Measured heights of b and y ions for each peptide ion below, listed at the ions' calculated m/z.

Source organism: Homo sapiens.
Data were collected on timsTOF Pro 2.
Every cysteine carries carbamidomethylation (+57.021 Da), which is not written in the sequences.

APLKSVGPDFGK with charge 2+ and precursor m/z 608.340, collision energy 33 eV
282.181|19% = b3
351.203|34% = y3
497.308|20% = b5
563.282|10% = y5
620.304|44% = y6
653.398|9% = b7
719.372|44% = y7
806.404|100% = y8
934.499|33% = y9
1047.583|30% = y10
1069.568|20% = b11

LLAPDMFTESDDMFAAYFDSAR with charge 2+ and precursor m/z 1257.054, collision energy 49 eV
227.175|35% = b2
298.213|62% = b3
333.188|56% = y3
448.215|100% = y4
595.283|99% = y5
641.333|18% = b6
758.347|72% = y6
788.401|55% = b7
829.384|30% = y7
889.449|49% = b8
900.421|77% = y8
1018.491|14% = b9
1047.489|14% = y9
1178.530|37% = y10
1293.557|15% = y11
1335.577|14% = b12
1408.584|15% = y12
1466.618|15% = b13
1495.616|17% = y13
1624.658|66% = y14

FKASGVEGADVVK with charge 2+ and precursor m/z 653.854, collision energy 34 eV
246.181|53% = y2
276.171|11% = b2
345.250|45% = y3
347.208|74% = b3
434.240|28% = b4
460.277|11% = y4
531.314|38% = y5
588.335|47% = y6
590.330|38% = b6
717.378|44% = y7
816.446|42% = y8
873.468|42% = y9
960.500|50% = y10
962.458|22% = b10
1031.537|100% = y11
1061.526|10% = b11
1159.632|53% = y12
1160.595|50% = b12